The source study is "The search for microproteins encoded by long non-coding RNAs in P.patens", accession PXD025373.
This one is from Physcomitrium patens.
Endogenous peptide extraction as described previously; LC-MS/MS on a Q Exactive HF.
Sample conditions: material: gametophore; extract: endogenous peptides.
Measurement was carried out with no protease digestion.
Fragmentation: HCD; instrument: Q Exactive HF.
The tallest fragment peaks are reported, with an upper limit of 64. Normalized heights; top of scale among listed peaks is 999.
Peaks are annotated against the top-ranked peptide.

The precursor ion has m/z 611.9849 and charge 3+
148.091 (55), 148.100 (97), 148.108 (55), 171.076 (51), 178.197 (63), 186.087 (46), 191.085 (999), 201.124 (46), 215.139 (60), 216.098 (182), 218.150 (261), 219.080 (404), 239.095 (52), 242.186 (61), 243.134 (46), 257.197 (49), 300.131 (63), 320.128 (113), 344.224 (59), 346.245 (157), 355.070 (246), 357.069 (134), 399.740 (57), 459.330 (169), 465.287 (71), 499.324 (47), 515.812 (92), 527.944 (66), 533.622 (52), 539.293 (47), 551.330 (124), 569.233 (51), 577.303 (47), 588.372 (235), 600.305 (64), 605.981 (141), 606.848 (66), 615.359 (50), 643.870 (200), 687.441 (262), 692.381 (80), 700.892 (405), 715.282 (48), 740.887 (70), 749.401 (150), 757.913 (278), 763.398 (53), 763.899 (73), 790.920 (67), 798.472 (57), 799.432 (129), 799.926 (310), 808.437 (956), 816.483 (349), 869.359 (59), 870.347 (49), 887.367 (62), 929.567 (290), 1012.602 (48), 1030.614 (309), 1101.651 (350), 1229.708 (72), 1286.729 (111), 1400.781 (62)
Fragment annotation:
- 191.085: a2
- 808.437: y15++
- 700.892: y13++
- 219.080: b2
- 1101.651: y10
- 816.483: y7
- 799.926: y15-NH3++
- 1030.614: y9
- 929.567: y8
- 757.913: y14++
- 687.441: y6
- 218.150: y2
- 588.372: y5
- 643.870: y12++
- 216.098: int TN
- 459.330: y4
- 346.245: y3
- 749.401: y14-NH3++
- 605.981: prec-H2O+++
- 799.432: y15-H2O++
- 551.330: y10++
- 320.128: b3
- 1286.729: y12
- 515.812: y9++
- 692.381: y13-NH3++
- 1229.708: y11
- 465.287: y8++
- 606.848: y11-NH3++
- 300.131: int NGQ
- 887.367: b9-H2O
- 1400.781: y13
- 242.186: int LK
- 215.139: int TI
- 344.224: y6++
- 798.472: y7-H2O
- 399.740: y7-H2O++
- 615.359: y11++
- 257.197: int KK
- 1012.602: y9-H2O
- 715.282: b7-H2O
- 539.293: y15+++
- 499.324: int ELKK
- 186.087: int GQ
- 243.134: int IE
- 201.124: y2-NH3
Leading candidate: SMTNNGQATIEVELKKA - 0.50; or SMTNNGQATLEVELKKA - 0.50
I/L variants: identical fragment masses.
Measured neutral mass: 1832.933 Da